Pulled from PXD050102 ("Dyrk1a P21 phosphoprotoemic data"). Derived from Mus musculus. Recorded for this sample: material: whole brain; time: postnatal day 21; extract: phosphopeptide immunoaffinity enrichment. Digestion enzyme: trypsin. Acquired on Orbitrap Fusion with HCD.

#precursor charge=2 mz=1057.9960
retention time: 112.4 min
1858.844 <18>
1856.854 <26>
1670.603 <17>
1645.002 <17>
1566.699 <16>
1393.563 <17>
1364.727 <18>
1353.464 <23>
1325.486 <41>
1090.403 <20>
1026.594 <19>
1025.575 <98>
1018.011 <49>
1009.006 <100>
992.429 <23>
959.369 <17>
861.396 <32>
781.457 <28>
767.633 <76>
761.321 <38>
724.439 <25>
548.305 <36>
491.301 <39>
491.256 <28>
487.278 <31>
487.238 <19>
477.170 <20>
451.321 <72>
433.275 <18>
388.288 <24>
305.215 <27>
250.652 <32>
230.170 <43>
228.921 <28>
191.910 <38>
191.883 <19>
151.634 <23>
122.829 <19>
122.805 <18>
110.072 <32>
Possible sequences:
* (+304.21)-QDS(+79.97)DEMPFGC(+57.02)IK(+304.21), 0.99
Formula: C75[13C]14H142N17[15N]4O31PS2
Mass error: +3.0 ppm
Intensity explained: 40%
Bonds covered: 7 of 11
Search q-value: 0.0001
Source protein: E3 ubiquitin-protein ligase TTC3 (Ttc3, O88196)
Protein positions: 1007-1018
Species: Mus musculus
Observed mass: 2113.977 Da
Peaks accounted for: 451.321 is y(1); 724.439 is y(3); 781.457 is y(4); 1025.575 is y(6); 433.275 is b(1); 548.305 is b(2); 959.369 is b(5); 1090.403 is b(6); 861.396 is b(5)-H3PO4; 992.429 is b(6)-H3PO4; 1566.699 is b(11)-H3PO4; 1009.006 is prec-H3PO4++; 305.215 is tag ion